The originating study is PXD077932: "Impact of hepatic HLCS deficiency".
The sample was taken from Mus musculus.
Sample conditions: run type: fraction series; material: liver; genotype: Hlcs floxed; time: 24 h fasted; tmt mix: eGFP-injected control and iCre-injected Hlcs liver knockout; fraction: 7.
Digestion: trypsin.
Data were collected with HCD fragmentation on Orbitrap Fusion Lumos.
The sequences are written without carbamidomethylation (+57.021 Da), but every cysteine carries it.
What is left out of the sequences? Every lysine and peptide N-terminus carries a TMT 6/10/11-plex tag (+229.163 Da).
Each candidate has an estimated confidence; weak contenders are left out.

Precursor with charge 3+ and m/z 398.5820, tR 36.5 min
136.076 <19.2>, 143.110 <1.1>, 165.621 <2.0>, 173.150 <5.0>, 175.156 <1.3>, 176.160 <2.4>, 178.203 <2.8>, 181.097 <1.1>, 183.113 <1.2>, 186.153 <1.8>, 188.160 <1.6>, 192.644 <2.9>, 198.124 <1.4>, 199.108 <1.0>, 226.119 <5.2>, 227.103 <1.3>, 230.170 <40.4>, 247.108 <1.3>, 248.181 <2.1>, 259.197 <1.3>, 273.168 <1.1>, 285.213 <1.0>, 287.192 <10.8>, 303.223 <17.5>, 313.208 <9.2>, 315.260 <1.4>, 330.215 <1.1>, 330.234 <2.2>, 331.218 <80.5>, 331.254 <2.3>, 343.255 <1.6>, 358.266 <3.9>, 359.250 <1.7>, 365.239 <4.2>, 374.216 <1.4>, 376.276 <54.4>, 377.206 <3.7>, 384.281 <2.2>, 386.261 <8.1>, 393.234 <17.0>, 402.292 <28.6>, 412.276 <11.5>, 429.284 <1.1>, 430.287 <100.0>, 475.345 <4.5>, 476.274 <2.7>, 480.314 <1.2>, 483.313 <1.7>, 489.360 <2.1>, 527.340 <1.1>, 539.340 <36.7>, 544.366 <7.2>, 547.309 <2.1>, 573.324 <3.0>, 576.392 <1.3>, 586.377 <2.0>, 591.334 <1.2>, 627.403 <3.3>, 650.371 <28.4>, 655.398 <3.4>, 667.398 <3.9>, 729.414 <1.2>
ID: IGM(ox)ASLK (prob. 35%); or M(ox)VAASIK (prob. 25%)
The fragments do not clearly separate these candidates.
Assignments, taking the likeliest candidate:
376.276	y1
489.360	y2
576.392	y3
343.255	b1
547.309	b3
358.266	y1-18
359.250	y1-17
483.313	b3-64
315.260	a1
230.170	whole tag